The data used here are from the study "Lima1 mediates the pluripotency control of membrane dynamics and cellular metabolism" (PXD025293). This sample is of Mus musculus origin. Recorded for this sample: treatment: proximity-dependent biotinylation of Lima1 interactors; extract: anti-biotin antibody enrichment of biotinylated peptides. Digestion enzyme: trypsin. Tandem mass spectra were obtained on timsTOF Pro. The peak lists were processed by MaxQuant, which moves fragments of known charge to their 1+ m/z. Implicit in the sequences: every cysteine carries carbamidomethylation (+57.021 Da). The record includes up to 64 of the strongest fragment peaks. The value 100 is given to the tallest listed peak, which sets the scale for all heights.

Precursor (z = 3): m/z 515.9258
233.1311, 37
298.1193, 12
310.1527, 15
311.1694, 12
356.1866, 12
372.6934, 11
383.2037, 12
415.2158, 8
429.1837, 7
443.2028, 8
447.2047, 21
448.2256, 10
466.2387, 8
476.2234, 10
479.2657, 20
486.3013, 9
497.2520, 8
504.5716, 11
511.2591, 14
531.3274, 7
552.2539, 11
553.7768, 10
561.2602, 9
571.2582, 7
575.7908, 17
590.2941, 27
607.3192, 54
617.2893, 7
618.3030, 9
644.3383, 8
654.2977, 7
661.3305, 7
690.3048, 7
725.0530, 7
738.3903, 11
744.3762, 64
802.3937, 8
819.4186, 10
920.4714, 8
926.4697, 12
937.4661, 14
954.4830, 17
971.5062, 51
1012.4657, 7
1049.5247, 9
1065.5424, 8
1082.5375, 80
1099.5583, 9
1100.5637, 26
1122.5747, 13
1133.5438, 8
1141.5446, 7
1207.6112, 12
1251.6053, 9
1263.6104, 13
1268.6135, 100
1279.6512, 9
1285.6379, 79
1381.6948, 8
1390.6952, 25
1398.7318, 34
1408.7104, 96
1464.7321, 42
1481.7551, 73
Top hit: M[Oxidation]LWQNLHQFGQK
Chance of being right: 99%
PTMs: oxidation on M1; Calculated mass: 1544.7558 Da; Share of listed intensity explained: 48%; Organism: Mus musculus; Observed mass: 1544.756 Da; Residues the ladder does not order: N5-L6, F9-K12
Fragment matches:
233.1311,a2+
372.6934,y6++
447.2047,b3+
479.2657,y4+
590.2941,y5-NH3+
607.3192,y5+
738.3903,b6-CH4SO+
744.3762,y6+
802.3937,b6+
954.4830,y8-NH3+
971.5062,y8+
1082.5375,y9-NH3+
1099.5583,y9+
1268.6135,y10-NH3+
1285.6379,y10+
1381.6948,y11-NH3+
1398.7318,y11+